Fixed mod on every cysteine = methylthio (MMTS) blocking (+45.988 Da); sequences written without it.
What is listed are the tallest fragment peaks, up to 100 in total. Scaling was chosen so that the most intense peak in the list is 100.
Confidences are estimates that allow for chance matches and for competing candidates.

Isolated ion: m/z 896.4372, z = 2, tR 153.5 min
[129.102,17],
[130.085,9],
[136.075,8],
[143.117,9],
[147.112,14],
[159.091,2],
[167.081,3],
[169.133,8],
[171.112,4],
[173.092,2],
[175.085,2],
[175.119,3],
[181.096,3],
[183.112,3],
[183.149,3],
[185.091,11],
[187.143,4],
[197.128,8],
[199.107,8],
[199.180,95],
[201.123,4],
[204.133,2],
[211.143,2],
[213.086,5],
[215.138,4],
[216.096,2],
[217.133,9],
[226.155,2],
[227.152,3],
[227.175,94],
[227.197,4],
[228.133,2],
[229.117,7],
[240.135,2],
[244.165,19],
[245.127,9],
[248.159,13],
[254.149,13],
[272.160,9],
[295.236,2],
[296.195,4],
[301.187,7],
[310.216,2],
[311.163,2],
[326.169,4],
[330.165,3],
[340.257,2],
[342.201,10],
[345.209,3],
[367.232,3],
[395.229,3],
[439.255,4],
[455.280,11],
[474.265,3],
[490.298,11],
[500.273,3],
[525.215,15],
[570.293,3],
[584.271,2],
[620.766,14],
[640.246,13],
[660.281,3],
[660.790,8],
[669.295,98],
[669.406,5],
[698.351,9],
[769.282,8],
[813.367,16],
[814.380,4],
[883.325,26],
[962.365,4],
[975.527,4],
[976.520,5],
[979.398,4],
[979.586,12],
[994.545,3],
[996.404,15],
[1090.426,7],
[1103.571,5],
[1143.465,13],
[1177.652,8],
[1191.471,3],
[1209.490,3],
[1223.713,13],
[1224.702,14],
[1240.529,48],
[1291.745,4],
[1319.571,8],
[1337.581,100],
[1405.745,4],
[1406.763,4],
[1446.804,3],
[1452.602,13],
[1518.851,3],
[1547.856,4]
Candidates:
* LLIDPPFLNEDCQTK [99%]
Formula: C79H126N18O25S2 | Calculated monoisotopic mass: 1790.8583 Da | Explained intensity: 69% | Cleavages seen: 12 of 14 | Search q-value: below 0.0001 | Source protein: Protein-lysine N-methyltransferase EFM5 (EFM5, P53200) | Measured neutral mass: 1790.860 Da
Peaks accounted for:
- y1-18, 129.102
- y1-17, 130.085
- y1, 147.112
- int(DP-28), 185.091
- a2, 199.180
- int(ID-28), 201.123
- int(DP), 213.086
- int(PF-28), 217.133
- b2, 227.175
- int(LN), 228.133
- int(ID), 229.117
- int(PF), 245.127
- y2, 248.159
- int(IDP), 326.169
- b3, 340.257
- int(LID), 342.201
- int(LIDP), 439.255
- b4, 455.280
- y4, 525.215
- y10^2, 620.766
- y5, 640.246
- y11-18^2, 660.281
- y11^2, 669.295
- int(PPFLNE), 698.351
- y6, 769.282
- y7, 883.325
- y8, 996.404
- y9, 1143.465
- y10, 1240.529
- y11-18, 1319.571
- y11, 1337.581
- y12, 1452.602

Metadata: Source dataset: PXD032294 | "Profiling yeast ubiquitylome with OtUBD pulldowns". Sample origin: Saccharomyces cerevisiae. Conditions of this sample: material: whole cell lysate, affinity pulldown eluate; medium: YPD; time: mid-exponential phase. The digestion used trypsin. The mass spectrometer was Q Exactive.